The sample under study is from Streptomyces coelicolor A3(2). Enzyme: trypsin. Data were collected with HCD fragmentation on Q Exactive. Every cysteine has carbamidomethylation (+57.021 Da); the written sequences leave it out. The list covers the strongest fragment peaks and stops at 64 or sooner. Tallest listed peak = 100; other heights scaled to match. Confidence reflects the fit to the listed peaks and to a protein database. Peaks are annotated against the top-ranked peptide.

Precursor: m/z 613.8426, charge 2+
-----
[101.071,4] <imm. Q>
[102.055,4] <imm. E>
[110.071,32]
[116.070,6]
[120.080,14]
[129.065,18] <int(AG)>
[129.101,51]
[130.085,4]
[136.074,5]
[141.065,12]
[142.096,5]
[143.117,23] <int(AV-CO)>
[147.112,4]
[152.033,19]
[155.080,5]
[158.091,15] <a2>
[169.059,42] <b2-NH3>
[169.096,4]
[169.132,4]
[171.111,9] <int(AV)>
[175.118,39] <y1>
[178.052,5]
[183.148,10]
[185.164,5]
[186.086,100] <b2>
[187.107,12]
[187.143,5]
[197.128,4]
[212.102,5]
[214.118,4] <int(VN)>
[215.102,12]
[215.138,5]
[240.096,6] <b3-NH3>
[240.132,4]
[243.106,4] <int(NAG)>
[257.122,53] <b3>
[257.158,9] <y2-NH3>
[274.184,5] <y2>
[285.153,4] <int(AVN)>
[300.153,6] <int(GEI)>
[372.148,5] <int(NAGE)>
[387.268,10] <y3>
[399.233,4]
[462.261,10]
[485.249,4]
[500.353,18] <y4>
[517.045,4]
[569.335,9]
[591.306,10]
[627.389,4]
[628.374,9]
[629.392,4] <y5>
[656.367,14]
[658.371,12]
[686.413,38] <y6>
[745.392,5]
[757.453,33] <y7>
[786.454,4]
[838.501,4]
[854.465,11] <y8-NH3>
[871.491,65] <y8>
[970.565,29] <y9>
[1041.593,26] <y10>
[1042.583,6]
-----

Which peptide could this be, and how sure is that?
1) GQAVNAGEILVR (firm, 99%)

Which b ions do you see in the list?
b2 and b3.

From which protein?
Large ribosomal subunit protein bL27 (rpmA, Q9L1I1), residues 28 to 39.

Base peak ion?
The ion observed at m/z 186.086 is b2. It represents the first 2 residues (GQ), charge 1+.